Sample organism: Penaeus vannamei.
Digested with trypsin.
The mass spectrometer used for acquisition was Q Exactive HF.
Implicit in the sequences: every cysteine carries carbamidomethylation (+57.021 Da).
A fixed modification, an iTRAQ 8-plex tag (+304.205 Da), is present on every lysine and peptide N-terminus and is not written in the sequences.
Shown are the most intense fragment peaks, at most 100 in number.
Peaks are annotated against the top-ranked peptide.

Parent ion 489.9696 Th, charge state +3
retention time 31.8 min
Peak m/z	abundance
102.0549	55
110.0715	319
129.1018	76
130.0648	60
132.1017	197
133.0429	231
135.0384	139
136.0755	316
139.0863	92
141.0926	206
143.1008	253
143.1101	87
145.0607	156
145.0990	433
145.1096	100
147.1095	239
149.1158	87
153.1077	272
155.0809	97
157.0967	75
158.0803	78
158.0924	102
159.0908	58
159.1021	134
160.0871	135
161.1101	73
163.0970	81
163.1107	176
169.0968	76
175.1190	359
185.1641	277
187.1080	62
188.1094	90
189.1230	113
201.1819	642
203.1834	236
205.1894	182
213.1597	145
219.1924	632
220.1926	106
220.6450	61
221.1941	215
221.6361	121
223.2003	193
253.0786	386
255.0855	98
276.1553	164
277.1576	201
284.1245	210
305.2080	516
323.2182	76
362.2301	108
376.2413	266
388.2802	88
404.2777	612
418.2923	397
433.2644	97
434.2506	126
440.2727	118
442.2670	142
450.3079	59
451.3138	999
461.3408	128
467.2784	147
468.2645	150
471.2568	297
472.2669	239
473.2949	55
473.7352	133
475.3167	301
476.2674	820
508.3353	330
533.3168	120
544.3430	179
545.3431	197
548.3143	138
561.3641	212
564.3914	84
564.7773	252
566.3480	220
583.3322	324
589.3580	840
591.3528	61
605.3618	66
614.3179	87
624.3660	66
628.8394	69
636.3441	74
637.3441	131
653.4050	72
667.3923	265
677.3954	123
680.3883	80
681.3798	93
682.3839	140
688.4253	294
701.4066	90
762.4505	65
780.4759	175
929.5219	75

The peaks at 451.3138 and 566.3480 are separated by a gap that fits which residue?
gap=115.0342; residue=aspartate (D); residue mass=115.0269

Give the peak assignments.
y1 = 451.3138; y2 = 566.3480; y3 = 667.3923; y4 = 780.4759; y5^2 = 440.2727; b1 = 362.2301; b2 = 476.2674; b3 = 589.3580; b4 = 688.4253; y4-18 = 762.4505; a3 = 561.3641

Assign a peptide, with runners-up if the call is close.
GNIVLTDK
Match confidence: confident, 99%
Other contenders: none found

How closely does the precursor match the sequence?
Calculation gives m/z 489.9712, hence an error of -3.3 ppm.

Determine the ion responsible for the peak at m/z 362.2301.
m/z 362.2301 is due to b1, that is, the first residue (G), charge 1+.

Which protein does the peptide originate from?
Serologically defined colon cancer antigen 1-like protein (C7M84_023994, A0A3R7MIT4), residues 120 to 127.

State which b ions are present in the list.
b1, b2, b3 and b4.